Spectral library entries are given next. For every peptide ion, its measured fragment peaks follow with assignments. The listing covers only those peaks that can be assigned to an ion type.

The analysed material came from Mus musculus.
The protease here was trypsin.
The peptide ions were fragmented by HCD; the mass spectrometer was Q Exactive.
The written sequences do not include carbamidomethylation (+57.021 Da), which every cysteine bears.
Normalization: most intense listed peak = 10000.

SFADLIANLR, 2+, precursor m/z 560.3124
m/z 885.518 (I=4172) = y8+
m/z 814.483 (I=2798) = y7+
m/z 699.455 (I=2654) = y6+
m/z 586.366 (I=3247) = y5+
m/z 473.285 (I=3484) = y4+
m/z 421.170 (I=647) = b4+
m/z 402.246 (I=417) = y3+
m/z 235.108 (I=4077) = b2+
m/z 207.113 (I=10000) = a2+
m/z 175.119 (I=1209) = y1+
m/z 120.081 (I=2272) = Imm-F
m/z 86.097 (I=3142) = Imm-L/I
Confidence in the match: 0.99

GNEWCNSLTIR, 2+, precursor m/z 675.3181
m/z 1049.523 (I=3958) = y8+
m/z 863.440 (I=10000) = y7+
m/z 846.414 (I=1097) = y7-NH3+
m/z 703.409 (I=4663) = y6+
m/z 686.379 (I=702) = y6-NH3+
m/z 666.802 (I=972) = prec-NH3++
m/z 589.368 (I=2235) = y5+
m/z 516.750 (I=290) = y8-NH3++
m/z 502.334 (I=1334) = y4+
m/z 487.194 (I=507) = b4+
m/z 470.168 (I=641) = b4-NH3+
m/z 389.251 (I=2983) = y3+
m/z 301.115 (I=2524) = b3+
m/z 288.203 (I=1317) = y2+
m/z 284.088 (I=1984) = b3-NH3+
m/z 201.124 (I=304) = internal SL
m/z 175.119 (I=2781) = y1+
m/z 173.129 (I=804) = internal SL-CO
m/z 172.072 (I=4106) = b2+
m/z 159.092 (I=2878) = Imm-W
m/z 155.045 (I=1667) = b2-NH3+
m/z 133.043 (I=686) = Imm-C(cam)
m/z 102.055 (I=1017) = Imm-E
Confidence in the match: 0.99

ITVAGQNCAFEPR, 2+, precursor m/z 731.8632
m/z 1149.509 (I=9409) = y10+
m/z 1078.473 (I=8491) = y9+
m/z 893.387 (I=2111) = y7+
m/z 779.340 (I=1580) = y6+
m/z 619.322 (I=1724) = y5+
m/z 548.286 (I=1085) = y4+
m/z 401.216 (I=1154) = y3+
m/z 296.198 (I=4094) = b3-H2O+
m/z 272.172 (I=10000) = y2+
m/z 215.140 (I=1298) = b2+
m/z 197.129 (I=5029) = b2-H2O+
m/z 187.144 (I=1179) = a2+
m/z 175.120 (I=1793) = y1+
m/z 171.113 (I=927) = internal VA
m/z 101.071 (I=1097) = Imm-Q
Confidence in the match: 0.99